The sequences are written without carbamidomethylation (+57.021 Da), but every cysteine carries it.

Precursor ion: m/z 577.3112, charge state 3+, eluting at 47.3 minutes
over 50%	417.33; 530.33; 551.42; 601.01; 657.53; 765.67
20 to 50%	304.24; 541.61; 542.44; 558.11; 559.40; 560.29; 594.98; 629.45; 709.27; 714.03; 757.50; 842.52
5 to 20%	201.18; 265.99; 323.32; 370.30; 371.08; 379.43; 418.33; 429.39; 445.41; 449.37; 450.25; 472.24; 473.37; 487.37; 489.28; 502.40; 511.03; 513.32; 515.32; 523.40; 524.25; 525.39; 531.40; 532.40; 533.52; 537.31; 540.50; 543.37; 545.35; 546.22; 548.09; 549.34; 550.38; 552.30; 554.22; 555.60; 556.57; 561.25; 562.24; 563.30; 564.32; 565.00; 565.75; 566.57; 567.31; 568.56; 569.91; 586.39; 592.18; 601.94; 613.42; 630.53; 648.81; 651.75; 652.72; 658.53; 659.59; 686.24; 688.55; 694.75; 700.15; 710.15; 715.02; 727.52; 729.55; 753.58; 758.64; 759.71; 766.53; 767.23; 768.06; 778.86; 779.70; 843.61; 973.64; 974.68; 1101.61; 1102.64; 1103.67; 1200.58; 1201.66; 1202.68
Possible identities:
* SILDIANDMQVLIER (prob. 99%)
Molecular formula: C74H128N20O25S
Calculated mass: 1728.9080 Da
Error: +2.2 ppm
Intensity explained: 64%
Taxon: Leishmania infantum
Observed mass: 1728.912 Da
Ion assignments:
b11 2+ 601.01
b12 2+ 657.53
y4 530.33
y3 417.33
b10 2+ 551.42
y13 2+ 765.67
y5 629.45
y9 2+ 559.40
b5 or b10-H2O 2+ 542.44
y6 757.50
b13 2+ 714.03
b8 842.52
y10 2+ 594.98
y12 2+ 709.27
y2 304.24
y4 isotope 531.40
b10 1101.61
b11 1200.58
b10 isotope 1102.64
y6 2+ 379.43
y5 isotope 630.53
b8 isotope 843.61
y6 isotope 758.64
b6 613.42
b4 429.39
y4-NH3 513.32
b11 isotope 1201.66
b9 973.64
y3 isotope 418.33
b9 2+ 487.37
b7 727.52
b2 201.18
b9 isotope 974.68
y8 2+ 502.40

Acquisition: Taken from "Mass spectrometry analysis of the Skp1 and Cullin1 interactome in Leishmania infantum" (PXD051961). In terms of species, the sample is from Leishmania infantum. Conditions of this sample: material: promastigote cells; genotype: parental Cas9 T7 (untagged control); treatment: anti-myc pull-down, no bait (control); extract: anti-myc immunoprecipitate, on-bead tryptic digest. Digestion protease: trypsin. Note that the data were acquired on LTQ Orbitrap Velos with CID fragmentation. Fragment masses are of low resolution, good to about 0.5 m/z.